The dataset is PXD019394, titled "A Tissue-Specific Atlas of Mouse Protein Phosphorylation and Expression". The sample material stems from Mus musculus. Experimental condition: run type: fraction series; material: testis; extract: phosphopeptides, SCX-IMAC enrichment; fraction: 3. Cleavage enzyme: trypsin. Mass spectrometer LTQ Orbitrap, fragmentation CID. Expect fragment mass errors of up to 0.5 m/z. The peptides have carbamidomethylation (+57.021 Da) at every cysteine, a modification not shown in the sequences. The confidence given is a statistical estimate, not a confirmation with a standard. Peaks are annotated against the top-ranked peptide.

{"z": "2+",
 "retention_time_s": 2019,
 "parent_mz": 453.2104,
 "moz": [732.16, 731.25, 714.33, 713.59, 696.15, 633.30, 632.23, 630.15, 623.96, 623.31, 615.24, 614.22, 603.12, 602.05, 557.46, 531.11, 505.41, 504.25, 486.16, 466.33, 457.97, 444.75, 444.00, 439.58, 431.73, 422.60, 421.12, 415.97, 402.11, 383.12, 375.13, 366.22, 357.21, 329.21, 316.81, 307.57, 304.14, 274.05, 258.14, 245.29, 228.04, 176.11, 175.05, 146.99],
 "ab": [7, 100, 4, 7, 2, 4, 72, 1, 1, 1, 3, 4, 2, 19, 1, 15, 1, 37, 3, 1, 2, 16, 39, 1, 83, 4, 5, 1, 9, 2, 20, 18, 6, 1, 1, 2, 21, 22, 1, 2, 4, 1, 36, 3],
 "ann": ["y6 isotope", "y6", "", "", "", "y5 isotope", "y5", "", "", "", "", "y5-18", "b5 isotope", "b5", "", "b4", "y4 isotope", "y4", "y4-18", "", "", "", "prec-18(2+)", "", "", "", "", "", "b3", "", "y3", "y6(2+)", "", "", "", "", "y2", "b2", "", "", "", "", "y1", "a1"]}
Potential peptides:
1. (carb)-MVQEAER | very likely, 90%
Chemical formula: C35H60N12O14S; Calculated monoisotopic mass: 904.4073 Da; Share of listed intensity explained: 74%; Cleavages seen: 6 of 6; Measured neutral mass: 904.406 Da; Order not shown by the fragments: none